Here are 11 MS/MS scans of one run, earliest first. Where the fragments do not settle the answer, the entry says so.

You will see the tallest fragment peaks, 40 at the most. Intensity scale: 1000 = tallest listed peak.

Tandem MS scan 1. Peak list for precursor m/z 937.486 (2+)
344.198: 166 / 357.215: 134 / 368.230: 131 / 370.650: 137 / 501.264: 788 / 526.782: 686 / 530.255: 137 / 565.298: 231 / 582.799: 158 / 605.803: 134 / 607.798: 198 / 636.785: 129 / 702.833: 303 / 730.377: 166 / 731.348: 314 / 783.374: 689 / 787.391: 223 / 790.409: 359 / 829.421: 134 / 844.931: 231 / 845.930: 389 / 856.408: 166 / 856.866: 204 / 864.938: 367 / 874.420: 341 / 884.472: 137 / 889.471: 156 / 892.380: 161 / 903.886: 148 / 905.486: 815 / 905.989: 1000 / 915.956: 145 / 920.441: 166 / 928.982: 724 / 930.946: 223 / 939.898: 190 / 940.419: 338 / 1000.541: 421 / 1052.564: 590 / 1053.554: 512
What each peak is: y5 565.298, y8 +PGA 790.409, y10 +PL 1000.541, y17 2+ 844.931, b5 501.264, b7 +QT 730.377, b8 +G 787.391, b9 +S 874.420, b4-H2O 368.230, b9-H2O 856.408, b12-NH3 2+ 582.799, precursor-CH4SO 2+ 905.486, precursor-CH4SO 2+ 13C 905.989
What it could be:
- GKVTDQTGSPLPGATVM[+15.9949]AK (0.90)

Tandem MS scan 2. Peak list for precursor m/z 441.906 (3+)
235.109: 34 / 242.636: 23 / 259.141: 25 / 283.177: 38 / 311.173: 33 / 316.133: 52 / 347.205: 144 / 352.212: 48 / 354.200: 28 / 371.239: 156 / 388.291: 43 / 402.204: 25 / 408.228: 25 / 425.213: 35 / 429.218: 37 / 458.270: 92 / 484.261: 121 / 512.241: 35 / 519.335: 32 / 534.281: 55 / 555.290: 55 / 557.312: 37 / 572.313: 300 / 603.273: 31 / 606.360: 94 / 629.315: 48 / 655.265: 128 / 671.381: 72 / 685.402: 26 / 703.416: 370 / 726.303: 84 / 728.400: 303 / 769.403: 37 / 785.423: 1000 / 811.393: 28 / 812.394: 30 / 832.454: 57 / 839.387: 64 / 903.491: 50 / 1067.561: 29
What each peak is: y3 +LKK 388.291, y4 +M 519.335, y5 +S 606.360, y6 +P 703.416, y6 2+ 352.212, y7 +E 832.454, y8 +A 903.491, y6-H2O 685.402, y7-NH3 2+ 408.228, b6-H2O 603.273
What it could be:
- TGVYAEPSMLKK (0.90)

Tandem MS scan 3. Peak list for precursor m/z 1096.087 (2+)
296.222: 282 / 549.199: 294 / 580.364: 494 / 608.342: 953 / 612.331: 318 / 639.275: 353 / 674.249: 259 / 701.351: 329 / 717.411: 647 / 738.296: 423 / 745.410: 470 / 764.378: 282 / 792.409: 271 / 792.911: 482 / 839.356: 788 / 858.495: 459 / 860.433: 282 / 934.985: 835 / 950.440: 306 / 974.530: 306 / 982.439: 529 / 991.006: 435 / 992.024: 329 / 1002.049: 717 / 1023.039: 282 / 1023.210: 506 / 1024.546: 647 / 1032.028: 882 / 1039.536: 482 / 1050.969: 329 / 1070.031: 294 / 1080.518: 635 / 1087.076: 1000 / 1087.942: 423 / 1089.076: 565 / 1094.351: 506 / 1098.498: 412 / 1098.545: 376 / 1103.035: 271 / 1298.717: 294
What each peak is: y14 2+ 792.409, y17 2+ +LFH 991.006, y18 2+ +P 1039.536, b6 745.410, b7 +L 858.495, b18 2+ 1023.039, a6 717.411, precursor-H2O 2+ 1087.076, y14 2+ 13C 792.911
What it could be:
- LPLFHHLDVAATYTPRPDK (0.90)

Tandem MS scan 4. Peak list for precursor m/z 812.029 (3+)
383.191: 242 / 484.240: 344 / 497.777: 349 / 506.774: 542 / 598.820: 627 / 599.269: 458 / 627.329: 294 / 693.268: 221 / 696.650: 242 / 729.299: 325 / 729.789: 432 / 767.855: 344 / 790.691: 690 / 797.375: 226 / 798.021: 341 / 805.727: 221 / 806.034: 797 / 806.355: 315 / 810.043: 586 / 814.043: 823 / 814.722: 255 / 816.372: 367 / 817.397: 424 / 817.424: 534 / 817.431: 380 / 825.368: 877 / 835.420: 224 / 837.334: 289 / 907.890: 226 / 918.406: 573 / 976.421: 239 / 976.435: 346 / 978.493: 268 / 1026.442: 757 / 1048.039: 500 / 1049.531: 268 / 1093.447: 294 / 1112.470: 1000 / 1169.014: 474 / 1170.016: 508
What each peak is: none
What it could be: not identified

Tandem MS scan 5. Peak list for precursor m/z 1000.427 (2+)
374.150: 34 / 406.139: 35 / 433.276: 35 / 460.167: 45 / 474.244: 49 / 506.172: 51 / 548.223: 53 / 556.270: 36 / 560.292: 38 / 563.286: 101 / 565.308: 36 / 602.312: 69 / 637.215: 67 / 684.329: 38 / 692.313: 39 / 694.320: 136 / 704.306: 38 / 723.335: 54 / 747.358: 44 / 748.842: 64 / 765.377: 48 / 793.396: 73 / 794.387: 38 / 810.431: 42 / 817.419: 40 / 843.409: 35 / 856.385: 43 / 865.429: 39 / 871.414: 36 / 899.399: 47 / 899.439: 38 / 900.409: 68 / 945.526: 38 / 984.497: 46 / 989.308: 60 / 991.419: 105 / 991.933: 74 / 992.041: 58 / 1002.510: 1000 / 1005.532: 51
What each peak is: y5 563.286, y6 +M 694.320, y7 +V 793.396, y16 2+ 899.399, b5 506.172, b6 +M 637.215, y10-H2O 2+ 556.270, precursor-H2O 2+ 991.419
What it could be:
- SDSSEMYAQHAVMGMLDK (0.90)

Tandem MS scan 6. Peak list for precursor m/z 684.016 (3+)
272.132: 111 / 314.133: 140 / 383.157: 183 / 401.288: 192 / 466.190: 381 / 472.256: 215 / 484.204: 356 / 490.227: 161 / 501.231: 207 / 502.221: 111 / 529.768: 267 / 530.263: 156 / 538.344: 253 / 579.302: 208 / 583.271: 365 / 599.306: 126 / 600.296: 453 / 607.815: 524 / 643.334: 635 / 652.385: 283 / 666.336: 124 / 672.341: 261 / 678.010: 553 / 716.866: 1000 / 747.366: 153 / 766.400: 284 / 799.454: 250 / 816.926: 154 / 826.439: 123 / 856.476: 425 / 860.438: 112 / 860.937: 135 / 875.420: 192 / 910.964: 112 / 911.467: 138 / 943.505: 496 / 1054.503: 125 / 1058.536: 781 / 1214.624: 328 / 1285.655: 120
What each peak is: none
What it could be: no peptide assigned

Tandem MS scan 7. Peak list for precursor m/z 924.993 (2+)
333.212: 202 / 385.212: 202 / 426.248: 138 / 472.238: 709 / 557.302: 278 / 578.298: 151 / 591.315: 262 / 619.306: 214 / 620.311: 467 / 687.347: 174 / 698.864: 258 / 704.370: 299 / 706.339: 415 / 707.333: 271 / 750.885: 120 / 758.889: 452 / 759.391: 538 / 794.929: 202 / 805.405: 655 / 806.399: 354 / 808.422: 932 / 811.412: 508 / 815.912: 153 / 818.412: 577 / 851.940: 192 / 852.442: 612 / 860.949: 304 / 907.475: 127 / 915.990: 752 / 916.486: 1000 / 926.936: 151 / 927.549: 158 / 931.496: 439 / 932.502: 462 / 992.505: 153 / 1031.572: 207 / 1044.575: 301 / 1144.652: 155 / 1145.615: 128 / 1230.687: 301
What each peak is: y3 +VSK 333.212, y5 +SH 557.302, y6 +F 704.370, y7 +N 818.412, y8 +L 931.496, y9 +L 1044.575, y11 +SV 1230.687, y14 2+ +EDF 811.412, y15 2+ +V 860.949, b4 472.238, b5 +F 619.306, b6 +S 706.339, b7 +V 805.405, b9 +LL 1031.572, b10 +N 1145.615, b13 2+ +FSH 758.889, b14 2+ +V 808.422, b15 2+ +S 851.940, y6-NH3 687.347, a5 591.315, precursor-H2O 2+ 915.990, precursor-NH3 2+ 916.486, b13 2+ 13C 759.391, y8 13C 932.502
What it could be:
- KVEDFSVLLNFSHVSK (0.99)

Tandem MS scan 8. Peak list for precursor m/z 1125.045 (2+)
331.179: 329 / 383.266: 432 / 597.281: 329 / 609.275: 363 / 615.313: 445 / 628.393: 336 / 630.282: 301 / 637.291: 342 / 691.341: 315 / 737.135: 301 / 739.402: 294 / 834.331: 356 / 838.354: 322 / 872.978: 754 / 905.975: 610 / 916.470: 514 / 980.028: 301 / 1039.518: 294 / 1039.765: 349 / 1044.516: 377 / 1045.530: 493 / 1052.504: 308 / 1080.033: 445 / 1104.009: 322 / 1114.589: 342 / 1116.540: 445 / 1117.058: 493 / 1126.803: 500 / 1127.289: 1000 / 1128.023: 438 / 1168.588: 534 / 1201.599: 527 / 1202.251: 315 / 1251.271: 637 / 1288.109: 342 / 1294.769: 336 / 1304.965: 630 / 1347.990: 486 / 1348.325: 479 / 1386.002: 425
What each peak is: y10 1044.516, y17 2+ 916.470, precursor-NH3 2+ 1116.540
What it could be:
- NSTDLEDVFLAHIGGADTFAR (0.60)

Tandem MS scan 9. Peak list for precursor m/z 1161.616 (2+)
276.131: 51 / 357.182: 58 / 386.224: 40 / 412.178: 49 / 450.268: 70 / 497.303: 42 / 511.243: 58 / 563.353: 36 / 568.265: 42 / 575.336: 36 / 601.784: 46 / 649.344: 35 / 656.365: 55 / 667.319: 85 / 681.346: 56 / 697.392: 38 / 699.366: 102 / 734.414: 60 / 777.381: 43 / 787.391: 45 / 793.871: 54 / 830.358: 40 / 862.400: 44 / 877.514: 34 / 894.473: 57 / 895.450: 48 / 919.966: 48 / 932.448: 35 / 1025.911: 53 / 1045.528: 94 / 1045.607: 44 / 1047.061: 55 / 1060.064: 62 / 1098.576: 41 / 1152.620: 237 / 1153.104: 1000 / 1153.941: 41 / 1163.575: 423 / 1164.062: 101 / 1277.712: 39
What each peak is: y4 450.268, y5 +I 563.353, y9 877.514, y13 1277.712, b9 932.448, b10 +I 1045.528, b21 2+ 1060.064, b6-NH3 568.265, precursor-H2O 2+ 1152.620, precursor-NH3 2+ 1153.104
What it could be:
- QKGAAEFEAISEALGGSLIFVGK (0.90)

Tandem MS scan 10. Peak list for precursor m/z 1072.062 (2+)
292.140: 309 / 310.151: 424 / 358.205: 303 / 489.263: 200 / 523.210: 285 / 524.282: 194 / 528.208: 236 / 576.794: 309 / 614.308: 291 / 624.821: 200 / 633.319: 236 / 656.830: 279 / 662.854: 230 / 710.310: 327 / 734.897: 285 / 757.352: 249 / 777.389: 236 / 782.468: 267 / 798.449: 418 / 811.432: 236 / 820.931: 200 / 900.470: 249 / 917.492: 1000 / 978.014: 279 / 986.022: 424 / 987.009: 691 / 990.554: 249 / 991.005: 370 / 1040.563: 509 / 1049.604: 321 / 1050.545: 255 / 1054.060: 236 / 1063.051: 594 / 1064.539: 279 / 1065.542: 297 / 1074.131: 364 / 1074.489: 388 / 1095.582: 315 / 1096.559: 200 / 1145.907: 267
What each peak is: y3 +NPK 358.205, y18 2+ 917.492, y19 2+ +H 986.022, b3 +TAH 310.151, b3-H2O 292.140, precursor-H2O 2+ 1063.051
What it could be:
- TAHPMGVLSSLTSALTAFNPK (0.40)
- TAHPM[+15.9949]GVLSALTSALTAFNPK (0.20)
Different peptides fit this precursor.

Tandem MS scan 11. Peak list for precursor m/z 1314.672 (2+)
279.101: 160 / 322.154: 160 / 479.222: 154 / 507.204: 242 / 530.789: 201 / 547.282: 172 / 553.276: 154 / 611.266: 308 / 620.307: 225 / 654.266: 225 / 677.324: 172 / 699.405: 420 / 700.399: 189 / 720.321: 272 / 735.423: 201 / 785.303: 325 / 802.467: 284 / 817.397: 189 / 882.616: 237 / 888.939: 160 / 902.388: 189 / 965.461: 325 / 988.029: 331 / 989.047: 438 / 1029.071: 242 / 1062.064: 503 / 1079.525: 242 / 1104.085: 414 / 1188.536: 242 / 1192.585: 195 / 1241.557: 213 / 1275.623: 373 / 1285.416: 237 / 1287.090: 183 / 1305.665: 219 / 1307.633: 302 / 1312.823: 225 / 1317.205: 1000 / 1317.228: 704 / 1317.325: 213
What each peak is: y6 699.405, y17 2+ 988.029, b2 +DY 279.101, b4 +VE 507.204, b5 +F 654.266, b9 1079.525, b10 +L 1192.585, b16 2+ 965.461, precursor-H2O 2+ 1305.665
What it could be:
- DYVEFPSQLLEHWLATPEVLNK (0.90)

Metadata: Source organism: Flavobacterium sp. F52. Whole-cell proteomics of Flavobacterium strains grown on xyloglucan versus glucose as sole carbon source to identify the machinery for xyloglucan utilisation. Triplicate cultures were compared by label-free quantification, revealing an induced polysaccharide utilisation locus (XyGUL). Experimental condition: strain: DSM2064 (UW101); material: whole cells; medium: minimal A medium with xyloglucan. The sample was digested using trypsin. Acquisition instrument: Orbitrap Fusion.